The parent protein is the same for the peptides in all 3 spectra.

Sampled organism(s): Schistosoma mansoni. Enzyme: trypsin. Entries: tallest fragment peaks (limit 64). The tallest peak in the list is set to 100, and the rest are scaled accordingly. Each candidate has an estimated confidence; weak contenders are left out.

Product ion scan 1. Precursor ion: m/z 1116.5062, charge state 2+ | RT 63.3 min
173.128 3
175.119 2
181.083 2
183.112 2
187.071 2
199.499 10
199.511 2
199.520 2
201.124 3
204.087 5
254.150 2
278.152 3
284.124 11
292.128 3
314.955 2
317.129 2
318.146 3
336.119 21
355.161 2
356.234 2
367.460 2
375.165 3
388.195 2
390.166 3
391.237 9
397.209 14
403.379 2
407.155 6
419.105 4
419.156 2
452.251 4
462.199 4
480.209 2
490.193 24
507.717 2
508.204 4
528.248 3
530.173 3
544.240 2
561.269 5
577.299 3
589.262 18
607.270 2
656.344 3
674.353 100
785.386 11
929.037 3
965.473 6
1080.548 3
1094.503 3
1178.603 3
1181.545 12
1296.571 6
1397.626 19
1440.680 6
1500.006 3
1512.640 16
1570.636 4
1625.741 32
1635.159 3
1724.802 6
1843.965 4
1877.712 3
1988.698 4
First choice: DGYATVLDTDSEYQPGELMK, probability 99%
Labelled peaks: 173.128: TV-CO internal, 183.112: TV-H2O internal, 187.071: GE internal, 201.124: TV internal, 278.152: y2, 284.124: PGE internal, 292.128: YQ internal, 336.119: b3, 391.237: y3, 397.209: PGEL internal, 407.155: b4, 480.209: a5, 490.193: b5-H2O, 508.204: b5, 528.248: PGELM internal, 577.299: y5, 589.262: b6-H2O, 607.270: b6, 656.344: y6-H2O, 674.353: y6, 785.386: y7-NH3, 965.473: y8, 1094.503: y9, 1181.545: y10, 1296.571: y11, 1397.626: y12, 1512.640: y13, 1625.741: y14, 1724.802: y15

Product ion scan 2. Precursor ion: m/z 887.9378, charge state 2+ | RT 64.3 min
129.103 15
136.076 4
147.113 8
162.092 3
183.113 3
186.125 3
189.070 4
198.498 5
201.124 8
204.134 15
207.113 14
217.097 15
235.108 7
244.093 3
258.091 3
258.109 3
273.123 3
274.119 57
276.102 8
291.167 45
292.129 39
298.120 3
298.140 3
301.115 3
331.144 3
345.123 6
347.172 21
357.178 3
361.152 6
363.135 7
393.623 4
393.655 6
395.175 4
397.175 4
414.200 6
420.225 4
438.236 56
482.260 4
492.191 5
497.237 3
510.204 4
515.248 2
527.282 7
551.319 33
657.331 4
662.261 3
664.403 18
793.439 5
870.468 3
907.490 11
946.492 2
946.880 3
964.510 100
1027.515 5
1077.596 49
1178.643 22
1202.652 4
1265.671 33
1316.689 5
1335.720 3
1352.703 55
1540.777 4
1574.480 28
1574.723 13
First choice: FSGMSSTLGNELLFSGK, probability 99%
Labelled peaks: 129.103: y1-H2O, 147.113: y1, 186.125: y2-H2O, 189.070: GM internal, 204.134: y2, 207.113: a2, 217.097: b2-H2O, 235.108: b2, 244.093: NE internal, 258.091: SGM-H2O internal, 274.119: b3-H2O, 276.102: SGM internal, 291.167: y3, 292.129: b3, 301.115: GNE internal, 357.178: NEL internal, 363.135: SGMS internal, 414.200: LGNE internal, 420.225: y4-H2O, 438.236: y4, 492.191: b5-H2O, 510.204: b5, 551.319: y5, 664.403: y6, 793.439: y7, 907.490: y8, 946.492: y9-H2O, 964.510: y9, 1077.596: y10, 1178.643: y11, 1265.671: y12, 1352.703: y13, 1540.777: y15

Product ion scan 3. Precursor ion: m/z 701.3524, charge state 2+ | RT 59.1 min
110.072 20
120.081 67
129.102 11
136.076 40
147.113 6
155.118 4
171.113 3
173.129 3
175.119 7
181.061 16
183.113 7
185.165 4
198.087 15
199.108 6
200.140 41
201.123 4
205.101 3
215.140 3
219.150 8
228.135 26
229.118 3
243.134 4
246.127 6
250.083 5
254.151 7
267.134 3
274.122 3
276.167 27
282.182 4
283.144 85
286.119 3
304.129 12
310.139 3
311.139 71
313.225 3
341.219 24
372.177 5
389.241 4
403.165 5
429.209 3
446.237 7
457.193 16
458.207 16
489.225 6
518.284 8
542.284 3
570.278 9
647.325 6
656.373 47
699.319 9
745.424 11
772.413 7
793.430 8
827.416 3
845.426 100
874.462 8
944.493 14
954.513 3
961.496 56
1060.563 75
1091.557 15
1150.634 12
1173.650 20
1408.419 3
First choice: FYFVPTEELEK, probability 99%
Labelled peaks: 120.081: Imm-F, 129.102: y1-H2O, 136.076: Imm-Y, 147.113: y1, 171.113: PT-CO internal, 199.108: PT internal, 215.140: EL-CO internal, 243.134: EL internal, 283.144: a2, 311.139: b2, 372.177: EEL internal, 389.241: y3, 457.193: PTEE internal, 458.207: b3, 518.284: y4, 570.278: PTEEL internal, 647.325: y5, 699.319: PTEELE internal, 827.416: y7-H2O, 845.426: y7, 944.493: y8, 1091.557: y9
Likely also present: NLIVSELQLDTR, charge 2, m/z 700.89; its peaks: 175.119: y1, 228.135: b2, 276.167: y2, 341.219: b3, 745.424: y6, 874.462: y7, 961.496: y8, 1060.563: y9, 1173.650: y10

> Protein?
Phosphorylase b kinase regulatory subunit (A0A3Q0KRG1).

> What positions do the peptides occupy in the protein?
DGYATVLDTDSEYQPGELMK (305-324), FYFVPTEELEK (377-387), FSGMSSTLGNELLFSGK (443-459).

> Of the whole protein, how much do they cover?
4% coverage, from 48 of 1243 residues.